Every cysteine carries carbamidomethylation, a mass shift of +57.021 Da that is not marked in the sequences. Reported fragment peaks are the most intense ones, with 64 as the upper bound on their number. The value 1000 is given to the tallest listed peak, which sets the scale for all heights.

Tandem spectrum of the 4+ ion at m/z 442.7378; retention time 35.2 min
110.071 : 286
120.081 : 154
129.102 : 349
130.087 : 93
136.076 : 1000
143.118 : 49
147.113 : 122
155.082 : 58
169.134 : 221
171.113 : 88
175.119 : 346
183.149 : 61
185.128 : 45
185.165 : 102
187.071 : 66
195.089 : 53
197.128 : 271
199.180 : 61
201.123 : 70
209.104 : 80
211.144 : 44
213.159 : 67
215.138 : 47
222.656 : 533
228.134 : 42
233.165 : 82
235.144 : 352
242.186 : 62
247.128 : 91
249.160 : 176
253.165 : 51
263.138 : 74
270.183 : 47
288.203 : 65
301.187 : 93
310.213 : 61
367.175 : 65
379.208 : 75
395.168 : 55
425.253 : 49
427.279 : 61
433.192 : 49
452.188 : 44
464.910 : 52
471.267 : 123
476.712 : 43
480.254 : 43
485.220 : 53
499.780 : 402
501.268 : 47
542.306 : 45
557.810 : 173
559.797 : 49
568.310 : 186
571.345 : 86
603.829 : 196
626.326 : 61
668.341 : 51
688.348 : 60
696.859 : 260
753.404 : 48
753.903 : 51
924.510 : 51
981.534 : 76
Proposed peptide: VYLGEAHGPWVDLRR
Est. probability: 0.99
Chemical formula: C81H122N24O21
Calculated monoisotopic mass: 1766.9216 Da
Mass error: +0.3 ppm
Intensity explained: 60%
Cleavages seen: 8 of 14
Assigned peaks: [(136.076, "imm Y"), (222.656, "y3++"), (499.780, "y8++"), (235.144, "a2"), (175.119, "y1"), (110.071, "imm H"), (696.859, "y12++"), (603.829, "y10++"), (568.310, "y9++"), (471.267, "y7++"), (171.113, "int LG"), (209.104, "int AH"), (981.534, "y8-NH3"), (379.208, "y9+++"), (263.138, "b2"), (187.071, "int GE"), (427.279, "y3-NH3"), (688.348, "y12-NH3++"), (155.082, "int GP"), (395.168, "int GEAH"), (195.089, "int HG"), (464.910, "y12+++"), (753.903, "y13++ iso1"), (924.510, "y7-NH3"), (143.118, "int LG-CO"), (559.797, "y9-NH3++"), (753.404, "y13++"), (542.306, "y4-NH3")]

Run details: The sample: run type: standard. Ions fragmented via HCD. Origin: chemical peptide synthesis.